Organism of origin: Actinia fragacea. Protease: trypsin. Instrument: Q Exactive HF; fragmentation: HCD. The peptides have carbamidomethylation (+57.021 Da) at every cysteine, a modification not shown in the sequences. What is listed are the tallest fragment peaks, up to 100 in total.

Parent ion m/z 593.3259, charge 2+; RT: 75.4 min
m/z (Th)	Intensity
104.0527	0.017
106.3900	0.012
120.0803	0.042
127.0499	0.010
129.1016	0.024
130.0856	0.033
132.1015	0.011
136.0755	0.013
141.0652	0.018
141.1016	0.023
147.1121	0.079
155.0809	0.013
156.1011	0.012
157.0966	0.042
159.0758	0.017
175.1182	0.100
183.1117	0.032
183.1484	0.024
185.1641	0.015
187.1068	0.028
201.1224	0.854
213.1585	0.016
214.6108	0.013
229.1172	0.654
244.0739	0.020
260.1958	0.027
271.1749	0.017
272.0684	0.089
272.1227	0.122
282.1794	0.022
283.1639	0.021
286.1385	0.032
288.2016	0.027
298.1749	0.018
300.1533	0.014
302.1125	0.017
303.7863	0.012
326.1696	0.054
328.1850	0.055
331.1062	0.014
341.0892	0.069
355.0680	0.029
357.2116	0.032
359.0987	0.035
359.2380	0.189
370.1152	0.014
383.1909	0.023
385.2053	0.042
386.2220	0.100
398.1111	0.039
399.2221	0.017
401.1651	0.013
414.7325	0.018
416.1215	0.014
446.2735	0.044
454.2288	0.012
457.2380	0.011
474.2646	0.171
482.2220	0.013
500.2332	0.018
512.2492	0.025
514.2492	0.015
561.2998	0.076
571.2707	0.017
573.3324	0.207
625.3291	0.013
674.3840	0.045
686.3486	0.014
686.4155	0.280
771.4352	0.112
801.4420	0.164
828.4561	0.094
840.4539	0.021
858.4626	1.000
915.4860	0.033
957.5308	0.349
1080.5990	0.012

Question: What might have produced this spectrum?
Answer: DLVGDLVDAIR
Confidence: 0.99

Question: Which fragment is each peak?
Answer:
129.10  int. VG-CO
157.10  int. VG
175.12  y1+
185.16  int. LV-CO
201.12  a2+
213.16  int. LV
229.12  b2+
271.17  y2-NH3+
272.12  int. VGD
286.14  int. GDL
288.20  y2+
300.15  int. DAI
328.19  b3+
357.21  a4+
359.24  y3+
385.21  b4+
399.22  int. LVDA
457.24  y4-NH3+
474.26  y4+
482.22  b5-H2O+
500.23  b5+
573.33  y5+
686.42  y6+
801.44  y7+
840.45  y8-H2O+
858.46  y8+
957.53  y9+

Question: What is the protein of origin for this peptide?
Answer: alpha-L-fucosidase (LOC116295976, A0A6P8I4V7, Actinia tenebrosa), residues 149 to 159.

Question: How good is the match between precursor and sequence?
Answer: From the calculated m/z, 593.3273, an error of -2.4 ppm follows.

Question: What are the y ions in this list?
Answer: y1, y2, y3, y4, y5, y6, y7, y8 and y9.

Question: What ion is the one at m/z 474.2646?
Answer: You are looking at y4+ at m/z 474.2646, which corresponds to the last 4 residues (DAIR), charge 1+.